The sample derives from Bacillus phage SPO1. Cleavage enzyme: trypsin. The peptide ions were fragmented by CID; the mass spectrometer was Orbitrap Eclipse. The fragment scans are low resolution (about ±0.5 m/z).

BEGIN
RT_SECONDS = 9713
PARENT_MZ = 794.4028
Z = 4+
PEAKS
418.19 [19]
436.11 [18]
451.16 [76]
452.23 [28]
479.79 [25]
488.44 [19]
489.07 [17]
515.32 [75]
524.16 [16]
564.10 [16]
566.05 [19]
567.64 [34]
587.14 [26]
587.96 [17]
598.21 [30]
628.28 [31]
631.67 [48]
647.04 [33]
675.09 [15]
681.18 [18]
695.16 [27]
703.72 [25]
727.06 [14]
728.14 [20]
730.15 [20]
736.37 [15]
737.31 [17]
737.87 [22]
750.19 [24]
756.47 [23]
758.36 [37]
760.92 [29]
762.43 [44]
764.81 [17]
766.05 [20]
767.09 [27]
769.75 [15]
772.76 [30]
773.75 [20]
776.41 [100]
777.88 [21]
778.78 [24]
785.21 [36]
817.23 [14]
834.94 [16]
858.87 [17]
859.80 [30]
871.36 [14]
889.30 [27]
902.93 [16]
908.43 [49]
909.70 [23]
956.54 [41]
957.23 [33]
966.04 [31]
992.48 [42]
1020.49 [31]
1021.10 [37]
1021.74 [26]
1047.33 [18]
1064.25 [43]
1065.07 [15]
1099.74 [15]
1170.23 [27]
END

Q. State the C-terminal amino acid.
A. K (lysine).

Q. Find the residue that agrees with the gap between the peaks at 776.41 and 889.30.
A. Gap of 112.89 observed, consistent with residue mass 113.08 for leucine or isoleucine (L/I).

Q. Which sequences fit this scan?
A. (tmtpro)-GAEITISASGADENDALNALEETM(ox)K(tmtpro)
Est. probability: 99%

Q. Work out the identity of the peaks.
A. 451.16 -> y1, 452.23 -> y1 isotope, 598.21 -> y2, 628.28 -> y8 2+, 675.09 -> b4, 758.36 -> b5-H2O, 776.41 -> b5, 777.88 -> y11 2+, 834.94 -> y12 2+, 871.36 -> b6-H2O, 889.30 -> b6, 957.23 -> y5 or y14 2+, 992.48 -> y15 2+, 1021.10 -> y16 2+, 1047.33 -> b8, 1064.25 -> y17 2+

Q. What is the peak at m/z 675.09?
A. You are looking at b4 at m/z 675.09, which corresponds to the first 4 residues (GAEI), charge 1+.

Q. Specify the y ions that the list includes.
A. y1, y2, y8, y11, y12, y15, y16 and y17.

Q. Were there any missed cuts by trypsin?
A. Zero missed sites.

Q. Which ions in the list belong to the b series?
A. b4, b5, b6 and b8.